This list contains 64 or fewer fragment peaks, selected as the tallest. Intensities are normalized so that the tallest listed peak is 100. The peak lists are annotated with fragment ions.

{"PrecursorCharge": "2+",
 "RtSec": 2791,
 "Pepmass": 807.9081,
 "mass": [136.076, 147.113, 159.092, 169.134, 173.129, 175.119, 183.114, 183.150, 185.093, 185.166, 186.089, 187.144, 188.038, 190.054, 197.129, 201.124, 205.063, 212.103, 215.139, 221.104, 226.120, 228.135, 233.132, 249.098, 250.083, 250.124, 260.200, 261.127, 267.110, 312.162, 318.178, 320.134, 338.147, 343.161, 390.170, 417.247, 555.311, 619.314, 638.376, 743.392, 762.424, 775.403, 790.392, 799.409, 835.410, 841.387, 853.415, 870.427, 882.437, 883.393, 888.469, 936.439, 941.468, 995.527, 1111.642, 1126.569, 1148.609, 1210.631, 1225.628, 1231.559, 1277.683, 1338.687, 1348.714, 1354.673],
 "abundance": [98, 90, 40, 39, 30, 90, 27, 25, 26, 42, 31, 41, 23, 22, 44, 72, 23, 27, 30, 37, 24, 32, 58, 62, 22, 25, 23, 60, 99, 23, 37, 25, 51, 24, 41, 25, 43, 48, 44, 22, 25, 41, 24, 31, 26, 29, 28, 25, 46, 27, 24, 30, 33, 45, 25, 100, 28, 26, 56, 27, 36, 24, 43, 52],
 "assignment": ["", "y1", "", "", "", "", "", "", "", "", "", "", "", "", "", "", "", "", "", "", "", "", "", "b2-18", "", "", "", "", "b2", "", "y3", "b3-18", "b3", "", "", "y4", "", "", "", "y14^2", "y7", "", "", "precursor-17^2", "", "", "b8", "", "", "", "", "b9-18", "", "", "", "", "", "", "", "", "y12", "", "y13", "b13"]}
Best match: EHAESSIVTMLVGNK
Estimated confidence: fairly confident
Modifications: none | Theoretical neutral mass: 1613.8083 Da | Error: -4.1 ppm | Share of listed intensity explained: 26% | Backbone bonds with an ion: 8 of 14 | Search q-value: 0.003 | Order not shown by the fragments: E4-V8, T9-L11

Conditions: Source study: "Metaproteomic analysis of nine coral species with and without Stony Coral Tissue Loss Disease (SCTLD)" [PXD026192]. Experimental condition: organism: Pseudodiploria clivosa; material: coral nubbin (tissue with skeleton). Proteolysis: trypsin. Source instrument: Orbitrap Fusion Lumos.